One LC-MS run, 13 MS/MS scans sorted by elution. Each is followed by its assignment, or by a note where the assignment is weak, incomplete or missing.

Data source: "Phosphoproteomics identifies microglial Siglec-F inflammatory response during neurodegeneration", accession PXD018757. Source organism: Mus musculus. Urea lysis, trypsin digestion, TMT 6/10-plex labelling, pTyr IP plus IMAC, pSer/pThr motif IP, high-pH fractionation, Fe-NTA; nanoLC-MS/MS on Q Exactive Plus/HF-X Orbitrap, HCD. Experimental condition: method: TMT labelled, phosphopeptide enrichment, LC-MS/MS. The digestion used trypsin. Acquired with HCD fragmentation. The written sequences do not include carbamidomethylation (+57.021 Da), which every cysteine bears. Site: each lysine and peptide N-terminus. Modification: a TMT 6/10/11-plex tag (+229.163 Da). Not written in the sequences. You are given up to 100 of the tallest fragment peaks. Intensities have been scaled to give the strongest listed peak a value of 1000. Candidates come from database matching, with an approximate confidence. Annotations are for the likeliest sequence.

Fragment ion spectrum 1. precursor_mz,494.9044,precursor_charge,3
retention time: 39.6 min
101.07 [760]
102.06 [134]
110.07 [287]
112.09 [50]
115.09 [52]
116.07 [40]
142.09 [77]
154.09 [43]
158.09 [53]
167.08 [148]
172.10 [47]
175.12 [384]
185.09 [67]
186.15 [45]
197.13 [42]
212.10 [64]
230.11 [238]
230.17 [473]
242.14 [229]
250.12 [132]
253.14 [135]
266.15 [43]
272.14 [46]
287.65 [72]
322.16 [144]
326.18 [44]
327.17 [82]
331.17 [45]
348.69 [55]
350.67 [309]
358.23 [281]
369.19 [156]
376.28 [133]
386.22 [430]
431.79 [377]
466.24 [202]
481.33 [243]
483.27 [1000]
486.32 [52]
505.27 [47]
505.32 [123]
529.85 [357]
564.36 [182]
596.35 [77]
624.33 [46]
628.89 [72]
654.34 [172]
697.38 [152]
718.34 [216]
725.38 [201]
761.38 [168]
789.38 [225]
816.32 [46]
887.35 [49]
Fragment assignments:
175.12	y1
386.22	y3
483.27	y4
242.14	y4++
596.35	y5
358.23	b1
505.27	b2
816.32	b5
887.35	b6
158.09	y1-NH3
272.14	y2-NH3
369.19	y3-NH3
466.24	y4-NH3
718.34	b5-H3PO4
789.38	b6-H3PO4
101.07	immonium Q
112.09	immonium R-NH3
230.17	cleaved tag
Candidate sequences:
- QM(ox)S(ph)SGAIPPNR [0.85]
- QM(ox)SS(ph)GAIPPNR [0.15]
Too few site-determining ions to place the modification firmly.
Molecular formula: C55[13C]4H101N17[15N]O22PS
Cleavages seen: 7 of 10

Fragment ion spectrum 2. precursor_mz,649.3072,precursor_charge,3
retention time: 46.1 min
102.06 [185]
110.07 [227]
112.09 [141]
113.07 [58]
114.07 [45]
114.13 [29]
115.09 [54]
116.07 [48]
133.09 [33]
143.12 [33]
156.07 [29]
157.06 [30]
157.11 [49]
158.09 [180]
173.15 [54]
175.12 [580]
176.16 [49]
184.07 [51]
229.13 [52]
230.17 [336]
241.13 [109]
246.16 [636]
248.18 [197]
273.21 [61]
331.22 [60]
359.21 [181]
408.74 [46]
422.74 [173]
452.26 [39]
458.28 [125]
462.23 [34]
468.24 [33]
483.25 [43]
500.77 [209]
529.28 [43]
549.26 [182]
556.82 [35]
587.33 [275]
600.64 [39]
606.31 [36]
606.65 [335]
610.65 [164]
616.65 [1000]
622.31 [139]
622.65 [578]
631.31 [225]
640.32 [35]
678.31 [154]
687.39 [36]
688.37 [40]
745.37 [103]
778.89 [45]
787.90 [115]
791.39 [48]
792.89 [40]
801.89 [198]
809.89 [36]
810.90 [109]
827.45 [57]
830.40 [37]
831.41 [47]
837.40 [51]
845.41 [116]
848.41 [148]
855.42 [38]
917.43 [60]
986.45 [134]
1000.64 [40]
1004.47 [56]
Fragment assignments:
175.12	y1
246.16	y2
462.23	y4
549.26	y5
678.31	y6
791.39	y7
848.41	y8
359.21	b1
458.28	b2
587.33	b3
688.37	b4
422.74	b5++
157.11	y1-H2O
158.09	y1-NH3
229.13	y2-NH3
830.40	y8-H2O
917.43	y9-H3PO4
1004.47	y10-H3PO4
631.31	y12-H3PO4++
745.37	y14-H3PO4++
827.45	b5-NH3
500.77	b7-H3PO4++
529.28	b8-H3PO4++
801.89	b13-H3PO4++
331.22	a1
616.65	precursor-H3PO4+++
102.06	immonium E
112.09	immonium R-NH3
230.17	cleaved tag
Candidate sequences:
- EVETRSS(ph)GLESSEAR [0.80]
- EVETRS(ph)SGLESSEAR [0.20]
Too few site-determining ions to place the modification firmly.

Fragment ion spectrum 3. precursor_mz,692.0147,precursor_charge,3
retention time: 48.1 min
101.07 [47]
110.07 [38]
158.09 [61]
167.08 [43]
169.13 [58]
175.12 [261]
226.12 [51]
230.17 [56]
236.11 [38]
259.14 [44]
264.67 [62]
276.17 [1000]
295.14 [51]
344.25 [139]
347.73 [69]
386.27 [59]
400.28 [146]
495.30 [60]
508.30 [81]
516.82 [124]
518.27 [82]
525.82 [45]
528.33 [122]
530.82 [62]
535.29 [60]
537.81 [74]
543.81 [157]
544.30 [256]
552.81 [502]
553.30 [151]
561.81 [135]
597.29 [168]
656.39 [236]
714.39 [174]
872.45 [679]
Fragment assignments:
175.12	y1
518.27	y5
714.39	y7
400.28	b2
528.33	b3
656.39	b4
158.09	y1-NH3
101.07	immonium Q
230.17	cleaved tag
Candidate sequences:
- AVQQPSS(ph)PQQPVAGSQR [0.70]
- AVQQPS(ph)SPQQPVAGSQR [0.20]
- RPPRPS(ph)SDPPSSLDTR [0.05]

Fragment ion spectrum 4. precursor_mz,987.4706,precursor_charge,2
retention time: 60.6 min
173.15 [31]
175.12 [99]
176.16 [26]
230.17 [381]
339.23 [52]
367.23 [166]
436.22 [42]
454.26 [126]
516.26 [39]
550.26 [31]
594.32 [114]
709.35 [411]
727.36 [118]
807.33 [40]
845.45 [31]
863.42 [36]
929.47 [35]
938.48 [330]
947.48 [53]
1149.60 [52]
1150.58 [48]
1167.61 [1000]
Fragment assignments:
175.12	y1
436.22	y4
550.26	y5
845.45	y8
1167.61	y12
367.23	b1
454.26	b2
807.33	b5
1149.60	y12-H2O
1150.58	y12-NH3
594.32	b4-H3PO4
709.35	b5-H3PO4
863.42	b7-H3PO4
516.26	b9-H3PO4++
339.23	a1
938.48	precursor-H3PO4++
230.17	cleaved tag
Candidate sequences:
- HSAS(ph)DPGPAPVVNSSSR [0.95]
- HS(ph)ASDPGPAPVVNSSSR [0.05]
Too few site-determining ions to place the modification firmly.
Molecular formula: C76[13C]4H130N24[15N]O31P
Cleavages seen: 7 of 16

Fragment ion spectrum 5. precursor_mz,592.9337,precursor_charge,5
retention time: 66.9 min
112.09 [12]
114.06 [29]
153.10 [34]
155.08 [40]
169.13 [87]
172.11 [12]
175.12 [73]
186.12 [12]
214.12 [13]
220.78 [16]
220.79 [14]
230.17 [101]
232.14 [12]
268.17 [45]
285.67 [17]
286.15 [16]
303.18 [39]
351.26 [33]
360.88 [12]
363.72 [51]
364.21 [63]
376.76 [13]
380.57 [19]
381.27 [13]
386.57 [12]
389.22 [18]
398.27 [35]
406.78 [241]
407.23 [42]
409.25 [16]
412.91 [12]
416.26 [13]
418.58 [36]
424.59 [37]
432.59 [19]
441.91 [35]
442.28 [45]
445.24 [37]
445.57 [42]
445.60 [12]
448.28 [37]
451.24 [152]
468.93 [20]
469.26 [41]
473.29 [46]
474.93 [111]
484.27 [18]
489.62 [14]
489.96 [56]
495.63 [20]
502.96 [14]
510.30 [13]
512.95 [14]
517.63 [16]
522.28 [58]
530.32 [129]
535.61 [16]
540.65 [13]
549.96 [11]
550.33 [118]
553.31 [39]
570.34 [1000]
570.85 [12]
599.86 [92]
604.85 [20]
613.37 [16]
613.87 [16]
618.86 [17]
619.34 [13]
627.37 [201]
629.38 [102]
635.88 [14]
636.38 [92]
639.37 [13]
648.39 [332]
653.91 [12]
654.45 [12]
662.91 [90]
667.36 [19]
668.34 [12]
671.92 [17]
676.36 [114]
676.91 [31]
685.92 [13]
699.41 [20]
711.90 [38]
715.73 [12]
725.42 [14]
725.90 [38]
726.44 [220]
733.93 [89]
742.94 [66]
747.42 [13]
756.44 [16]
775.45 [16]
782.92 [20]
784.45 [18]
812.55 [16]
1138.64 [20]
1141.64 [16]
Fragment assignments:
175.12	y1
416.26	y3
530.32	y4
629.38	y5
726.44	y6
363.72	y6++
550.33	y9++
636.38	b7++
424.59	b7+++
685.92	b8++
627.37	b7-H2O++
676.91	b8-H2O++
268.17	int GPL
570.34	int PLYPV
112.09	immonium R-NH3
230.17	cleaved tag
Candidate sequences:
- KDVAYHVVYRDGPLYPVNQLR [0.90]
Molecular formula: C131[13C]8H216N34[15N]2O35
Cleavages seen: 8 of 20

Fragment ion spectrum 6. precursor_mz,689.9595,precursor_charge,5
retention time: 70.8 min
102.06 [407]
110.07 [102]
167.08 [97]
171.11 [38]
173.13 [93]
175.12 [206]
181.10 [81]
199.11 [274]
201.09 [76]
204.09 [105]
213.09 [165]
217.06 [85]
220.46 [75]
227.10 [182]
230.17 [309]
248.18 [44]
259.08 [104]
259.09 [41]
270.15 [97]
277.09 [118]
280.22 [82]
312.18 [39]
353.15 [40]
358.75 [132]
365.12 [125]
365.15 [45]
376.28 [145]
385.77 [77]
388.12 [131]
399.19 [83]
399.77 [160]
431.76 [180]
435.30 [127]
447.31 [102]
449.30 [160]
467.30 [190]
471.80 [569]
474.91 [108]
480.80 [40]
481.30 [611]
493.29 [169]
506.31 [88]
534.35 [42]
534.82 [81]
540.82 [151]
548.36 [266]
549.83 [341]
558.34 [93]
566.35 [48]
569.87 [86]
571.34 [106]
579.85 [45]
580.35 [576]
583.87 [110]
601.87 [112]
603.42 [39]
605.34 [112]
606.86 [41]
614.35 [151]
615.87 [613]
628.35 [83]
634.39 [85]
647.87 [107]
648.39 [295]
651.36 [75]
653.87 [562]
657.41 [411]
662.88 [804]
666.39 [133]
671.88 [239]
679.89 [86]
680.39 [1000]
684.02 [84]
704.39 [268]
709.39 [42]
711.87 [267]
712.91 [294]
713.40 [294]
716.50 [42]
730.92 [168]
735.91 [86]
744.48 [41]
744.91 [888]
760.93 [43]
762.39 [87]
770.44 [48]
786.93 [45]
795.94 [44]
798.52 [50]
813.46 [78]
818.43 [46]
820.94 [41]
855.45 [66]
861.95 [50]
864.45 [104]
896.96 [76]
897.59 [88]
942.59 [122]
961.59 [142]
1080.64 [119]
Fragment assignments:
175.12	y1
603.42	y3
716.50	y4
358.75	y4++
942.59	y6
471.80	y6++
711.87	y10++
474.91	y10+++
762.39	y11++
431.76	b3++
961.59	b4
481.30	b4++
580.35	b6++
615.87	b7++
680.39	b8++
744.91	b9++
818.43	b10++
861.95	b11++
506.31	y7-H3PO4++
549.83	y8-H3PO4++
614.35	y9-H3PO4++
662.88	y10-H3PO4++
713.40	y11-H3PO4++
813.46	y13-H3PO4++
798.52	b3-CH4SO
897.59	b4-CH4SO
571.34	b6-H2O++
606.86	b7-H2O++
671.88	b8-NH3++
735.91	b9-H2O++
896.96	b12-NH3++
171.11	int PT-CO
181.10	int PT-H2O
199.11	int PT
201.09	int AE
227.10	int PE
259.08	int EM(ox)-H2O
259.09	int EE
270.15	int PTA
277.09	int EM(ox)
399.19	int PTAE
102.06	immonium E
230.17	cleaved tag
Candidate sequences:
- KM(ox)QVPTAEEM(ox)SSLTPESS(ph)PELAKR [0.95]
Molecular formula: C135[13C]12H249N33[15N]3O51PS2
Cleavages seen: 14 of 23

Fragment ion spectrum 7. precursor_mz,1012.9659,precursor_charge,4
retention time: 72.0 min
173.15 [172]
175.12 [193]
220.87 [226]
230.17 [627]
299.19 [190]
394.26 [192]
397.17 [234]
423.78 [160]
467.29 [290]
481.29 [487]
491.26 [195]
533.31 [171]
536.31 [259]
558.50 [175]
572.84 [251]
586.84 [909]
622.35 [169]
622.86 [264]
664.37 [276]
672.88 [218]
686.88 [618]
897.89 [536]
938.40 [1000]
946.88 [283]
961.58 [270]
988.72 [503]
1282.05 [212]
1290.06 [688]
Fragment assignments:
536.31	y2
664.37	y3
394.26	b3++
961.58	b5
481.29	b5++
586.84	b7++
622.35	b8++
686.88	b9++
1290.06	y21-H3PO4++
230.17	cleaved tag
Candidate sequences:
- KAESSPNAEPSDEGNSREHS(ph)AGSCTNFQCK [0.15]
- KAESSPNAEPSDEGNS(ph)REHSAGSCTNFQCK [0.10]
- KAESSPNAEPSDEGNSREHSAGS(ph)CTNFQCK [0.10]
- KAESSPNAEPSDEGNSREHSAGSCT(ph)NFQCK [0.10]
Too few site-determining ions to place the modification firmly.

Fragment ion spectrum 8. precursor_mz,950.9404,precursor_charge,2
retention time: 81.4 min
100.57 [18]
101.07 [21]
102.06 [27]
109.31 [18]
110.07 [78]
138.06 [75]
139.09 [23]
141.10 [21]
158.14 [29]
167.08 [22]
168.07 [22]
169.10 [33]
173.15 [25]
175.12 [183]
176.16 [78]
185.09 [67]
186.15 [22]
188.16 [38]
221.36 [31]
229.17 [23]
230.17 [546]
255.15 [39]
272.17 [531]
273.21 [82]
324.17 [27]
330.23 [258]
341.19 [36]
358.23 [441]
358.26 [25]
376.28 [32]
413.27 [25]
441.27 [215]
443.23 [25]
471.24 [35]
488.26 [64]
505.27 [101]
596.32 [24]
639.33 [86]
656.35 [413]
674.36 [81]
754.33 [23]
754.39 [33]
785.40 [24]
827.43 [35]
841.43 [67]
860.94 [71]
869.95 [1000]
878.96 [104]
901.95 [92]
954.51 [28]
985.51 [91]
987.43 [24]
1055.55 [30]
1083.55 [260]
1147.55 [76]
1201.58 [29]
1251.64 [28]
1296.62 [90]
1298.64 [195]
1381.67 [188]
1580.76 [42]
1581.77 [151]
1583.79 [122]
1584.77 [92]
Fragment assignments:
175.12	y1
272.17	y2
754.33	y6
358.23	b1
505.27	b2
1147.55	b8
255.15	y2-NH3
341.19	y3-H3PO4
488.26	y4-H3PO4
656.35	y6-H3PO4
785.40	y7-H3PO4
985.51	y9-H3PO4
1201.58	y11-H3PO4
1298.64	y12-H3PO4
441.27	b2-CH4SO
754.39	b5-CH4SO
841.43	b6-CH4SO
954.51	b7-CH4SO
1083.55	b8-CH4SO
1251.64	b10-CH4SO
330.23	a1
901.95	precursor-H3PO4++
101.07	immonium Q
102.06	immonium E
230.17	cleaved tag
Candidate sequences:
- QM(ox)PSESLEPAFS(ph)PR [0.99]
Molecular formula: C76[13C]4H127N19[15N]O29PS
Cleavages seen: 5 of 13

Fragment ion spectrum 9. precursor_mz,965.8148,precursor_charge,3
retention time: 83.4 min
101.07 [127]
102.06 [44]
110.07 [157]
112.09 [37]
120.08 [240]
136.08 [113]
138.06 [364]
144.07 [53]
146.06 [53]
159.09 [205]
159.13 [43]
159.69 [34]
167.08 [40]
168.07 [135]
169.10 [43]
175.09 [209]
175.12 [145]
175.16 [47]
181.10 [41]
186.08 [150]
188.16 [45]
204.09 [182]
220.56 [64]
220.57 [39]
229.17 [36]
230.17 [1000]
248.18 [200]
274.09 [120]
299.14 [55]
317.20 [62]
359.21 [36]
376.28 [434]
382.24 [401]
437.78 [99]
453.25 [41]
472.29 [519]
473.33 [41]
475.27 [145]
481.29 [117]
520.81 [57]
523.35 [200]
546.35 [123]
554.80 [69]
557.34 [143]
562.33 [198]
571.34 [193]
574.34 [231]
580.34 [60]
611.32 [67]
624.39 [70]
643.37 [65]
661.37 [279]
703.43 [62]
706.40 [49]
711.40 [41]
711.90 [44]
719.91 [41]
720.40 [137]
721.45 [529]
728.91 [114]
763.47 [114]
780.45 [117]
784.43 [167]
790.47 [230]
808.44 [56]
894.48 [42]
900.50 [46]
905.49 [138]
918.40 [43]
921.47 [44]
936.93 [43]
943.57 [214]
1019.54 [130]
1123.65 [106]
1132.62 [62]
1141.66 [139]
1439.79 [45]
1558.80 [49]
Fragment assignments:
376.28	y1
523.35	y2
624.39	y3
721.45	y4
359.21	b1
437.78	b4++
703.43	y4-H2O
790.47	y5-H3PO4
905.49	y6-H3PO4
453.25	y6-H3PO4++
1019.54	y7-H3PO4
1132.62	y8-H3PO4
1558.80	y12-H3PO4
943.57	b5-H3PO4
472.29	b5-H3PO4++
520.81	b6-H3PO4++
1141.66	b7-H3PO4
571.34	b7-H3PO4++
611.32	b7-H2O++
1439.79	b10-H3PO4
720.40	b10-H3PO4++
784.43	b11-H3PO4++
299.14	int PSN
101.07	immonium Q
102.06	immonium E
120.08	immonium F
230.17	cleaved tag
Candidate sequences:
- EKTGS(ph)PTPSNQLNDS(ph)PTFK [0.95]
Molecular formula: C111[13C]12H200N27[15N]3O45P2
Cleavages seen: 6 of 18

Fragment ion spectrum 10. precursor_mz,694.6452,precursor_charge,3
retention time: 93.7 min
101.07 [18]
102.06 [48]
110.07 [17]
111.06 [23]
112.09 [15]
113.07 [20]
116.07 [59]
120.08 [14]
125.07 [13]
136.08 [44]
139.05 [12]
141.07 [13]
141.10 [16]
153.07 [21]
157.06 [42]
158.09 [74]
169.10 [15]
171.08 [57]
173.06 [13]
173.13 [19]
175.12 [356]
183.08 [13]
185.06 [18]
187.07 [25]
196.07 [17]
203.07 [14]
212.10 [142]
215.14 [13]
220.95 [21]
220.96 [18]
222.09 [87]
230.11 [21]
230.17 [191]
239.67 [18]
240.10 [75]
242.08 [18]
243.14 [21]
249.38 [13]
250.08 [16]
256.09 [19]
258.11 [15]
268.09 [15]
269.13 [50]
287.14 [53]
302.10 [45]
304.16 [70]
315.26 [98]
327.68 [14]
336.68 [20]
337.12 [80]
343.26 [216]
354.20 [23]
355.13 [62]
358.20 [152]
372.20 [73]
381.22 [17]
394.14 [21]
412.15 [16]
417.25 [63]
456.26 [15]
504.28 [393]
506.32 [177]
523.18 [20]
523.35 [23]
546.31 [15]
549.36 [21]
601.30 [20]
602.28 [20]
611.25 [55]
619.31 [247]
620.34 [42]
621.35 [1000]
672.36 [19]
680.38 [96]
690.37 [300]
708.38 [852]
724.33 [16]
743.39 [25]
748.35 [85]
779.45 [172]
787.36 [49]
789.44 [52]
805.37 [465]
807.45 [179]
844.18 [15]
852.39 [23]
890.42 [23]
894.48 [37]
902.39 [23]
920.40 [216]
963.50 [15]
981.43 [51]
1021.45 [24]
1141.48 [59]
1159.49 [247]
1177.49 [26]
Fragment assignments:
175.12	y1
304.16	y2
417.25	y3
504.28	y4
619.31	y5
748.35	y6
805.37	y7
920.40	y8
1021.45	y9
343.26	b1
506.32	b2
621.35	b3
708.38	b4
807.45	b5
894.48	b6
158.09	y1-NH3
287.14	y2-NH3
601.30	y5-H2O
602.28	y5-NH3
787.36	y7-H2O
902.39	y8-H2O
1177.49	y11-H3PO4
690.37	b4-H2O
789.44	b5-H2O
963.50	b7-H3PO4
315.26	a1
680.38	a4
779.45	a5
173.06	int DG
185.06	int DS-H2O
187.07	int GE
203.07	int DS
215.14	int LE-CO
243.14	int LE
302.10	int DGE
102.06	immonium E
112.09	immonium R-NH3
136.08	immonium Y
230.17	cleaved tag
Candidate sequences:
- LYDSVSS(ph)TDGEDSLER [0.90]
Molecular formula: C80[13C]4H134N20[15N]O38P
Cleavages seen: 15 of 15

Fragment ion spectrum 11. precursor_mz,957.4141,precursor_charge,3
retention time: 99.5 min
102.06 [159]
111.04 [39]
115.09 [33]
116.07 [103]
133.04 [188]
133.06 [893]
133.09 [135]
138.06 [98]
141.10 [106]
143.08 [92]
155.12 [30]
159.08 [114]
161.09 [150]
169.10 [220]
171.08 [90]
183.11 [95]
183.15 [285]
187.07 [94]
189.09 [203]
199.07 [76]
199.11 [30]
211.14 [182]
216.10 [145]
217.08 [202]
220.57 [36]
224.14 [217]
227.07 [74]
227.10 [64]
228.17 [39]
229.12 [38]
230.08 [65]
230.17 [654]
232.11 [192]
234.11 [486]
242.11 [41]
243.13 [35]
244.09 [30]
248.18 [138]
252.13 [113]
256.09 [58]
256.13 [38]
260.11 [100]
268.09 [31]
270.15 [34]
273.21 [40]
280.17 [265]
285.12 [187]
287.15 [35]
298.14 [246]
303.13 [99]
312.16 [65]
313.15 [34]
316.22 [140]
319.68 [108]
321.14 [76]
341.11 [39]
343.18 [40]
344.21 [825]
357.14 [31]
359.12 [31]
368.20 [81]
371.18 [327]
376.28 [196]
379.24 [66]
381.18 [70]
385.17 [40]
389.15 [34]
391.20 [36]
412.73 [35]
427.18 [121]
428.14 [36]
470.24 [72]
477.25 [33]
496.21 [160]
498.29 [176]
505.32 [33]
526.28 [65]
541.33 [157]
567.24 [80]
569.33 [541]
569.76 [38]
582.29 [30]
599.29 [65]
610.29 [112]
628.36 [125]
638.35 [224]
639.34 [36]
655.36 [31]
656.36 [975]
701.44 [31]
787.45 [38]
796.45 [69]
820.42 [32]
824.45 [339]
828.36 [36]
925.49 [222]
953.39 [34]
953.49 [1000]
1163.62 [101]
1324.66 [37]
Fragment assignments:
133.06	y1
234.11	y2
321.14	y3
344.21	b1
498.29	b3
569.33	b4
656.36	b5
824.45	b7
953.49	b8
1163.62	b10
216.10	y2-H2O
217.08	y2-NH3
303.13	y3-H2O
638.35	b5-H2O
316.22	a1
541.33	a4
628.36	a5
796.45	a7
925.49	a8
141.10	int PA-CO
159.08	int AS
161.09	int ST-CO
169.10	int PA
171.08	int ST-H2O
183.15	int PL-CO
187.07	int DA
189.09	int ST
199.11	int EP-CO
211.14	int PL
227.10	int EP
229.12	int VE
230.08	int ND
232.11	int CV-CO
243.13	int LE
244.09	int EN
256.13	int ASP
260.11	int CV
298.14	int PAE
313.15	int PGAS
341.11	int END-H2O
359.12	int END
371.18	int PLC
385.17	int SPAE
389.15	int CVE
470.24	int PLCV
599.29	int PLCVE
102.06	immonium E
133.04	immonium C(cam)
230.17	cleaved tag
Candidate sequences:
- NPGASPAEPLCVENDSSS(ph)LEDASTN [0.35]
- NPGASPAEPLCVENDS(ph)SSLEDASTN [0.25]
- NPGASPAEPLCVENDSS(ph)SLEDASTN [0.25]
Too few site-determining ions to place the modification firmly.

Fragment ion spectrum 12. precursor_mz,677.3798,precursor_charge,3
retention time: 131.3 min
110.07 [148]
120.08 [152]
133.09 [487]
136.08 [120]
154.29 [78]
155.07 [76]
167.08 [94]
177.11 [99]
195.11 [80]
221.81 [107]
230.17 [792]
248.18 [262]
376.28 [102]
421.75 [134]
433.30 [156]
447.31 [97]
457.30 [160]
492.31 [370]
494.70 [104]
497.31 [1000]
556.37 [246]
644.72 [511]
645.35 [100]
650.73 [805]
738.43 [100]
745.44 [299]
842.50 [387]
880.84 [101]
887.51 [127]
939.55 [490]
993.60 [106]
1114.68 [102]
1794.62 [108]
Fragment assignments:
376.28	y1
433.30	y2
745.44	y5
842.50	y6
421.75	y6++
939.55	y7
457.30	b2
556.37	b3
738.43	y12-H3PO4++
993.60	b7-H3PO4
497.31	b7-H3PO4++
644.72	precursor-H3PO4+++
195.11	int PP
230.17	cleaved tag
Candidate sequences:
- NIVTPRT(ph)PPPSQGK [0.60]
- NIVT(ph)PRTPPPSQGK [0.40]
Too few site-determining ions to place the modification firmly.

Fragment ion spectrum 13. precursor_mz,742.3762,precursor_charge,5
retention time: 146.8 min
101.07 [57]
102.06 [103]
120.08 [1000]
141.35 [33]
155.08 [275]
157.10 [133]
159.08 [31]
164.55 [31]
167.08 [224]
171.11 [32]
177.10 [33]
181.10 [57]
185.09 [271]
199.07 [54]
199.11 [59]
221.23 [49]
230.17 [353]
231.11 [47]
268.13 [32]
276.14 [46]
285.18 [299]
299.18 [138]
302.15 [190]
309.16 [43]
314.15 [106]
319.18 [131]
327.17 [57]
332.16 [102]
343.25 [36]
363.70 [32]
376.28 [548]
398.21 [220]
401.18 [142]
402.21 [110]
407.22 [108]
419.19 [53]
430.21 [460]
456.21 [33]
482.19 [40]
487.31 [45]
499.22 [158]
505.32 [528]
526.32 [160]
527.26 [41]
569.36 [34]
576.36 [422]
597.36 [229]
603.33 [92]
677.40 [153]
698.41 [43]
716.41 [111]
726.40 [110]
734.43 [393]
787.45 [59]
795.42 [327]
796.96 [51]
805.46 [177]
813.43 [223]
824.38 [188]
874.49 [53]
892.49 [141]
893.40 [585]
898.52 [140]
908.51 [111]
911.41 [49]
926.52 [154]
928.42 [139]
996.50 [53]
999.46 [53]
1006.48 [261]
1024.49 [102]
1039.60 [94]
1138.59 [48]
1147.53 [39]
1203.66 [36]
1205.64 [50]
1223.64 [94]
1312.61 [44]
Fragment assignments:
376.28	y1
505.32	y2
576.36	y3
677.40	y4
734.43	y5
805.46	y6
892.49	y7
1223.64	y10
343.25	b1
824.38	b6
911.41	b7
1024.49	b8
487.31	y2-H2O
716.41	y5-H2O
787.45	y6-H2O
874.49	y7-H2O
1205.64	y10-H2O
603.33	y10-H2O++
526.32	b4-H3PO4
597.36	b5-H3PO4
726.40	b6-H3PO4
813.43	b7-H3PO4
893.40	b7-H2O
926.52	b8-H3PO4
1006.48	b8-H2O
1039.60	b9-H3PO4
996.50	a8
155.08	int PG
157.10	int PS-CO
159.08	int SA
167.08	int PS-H2O
171.11	int PT-CO
181.10	int PT-H2O
185.09	int PS
199.11	int PT
276.14	int FQ
302.15	int PGF
309.16	int QPT-H2O
314.15	int PSF-H2O
327.17	int QPT
332.16	int PSF
419.19	int PSFS
430.21	int PGFQ
499.22	int PTQGD
527.26	int PGFQP
101.07	immonium Q
102.06	immonium E
120.08	immonium F
230.17	cleaved tag
Candidate sequences:
- LGGS(ph)AESLIPGFQPTQGDAFTTPSFSAGTAEK [0.90]
Molecular formula: C156[13C]8H254N37[15N]2O56P
Cleavages seen: 12 of 31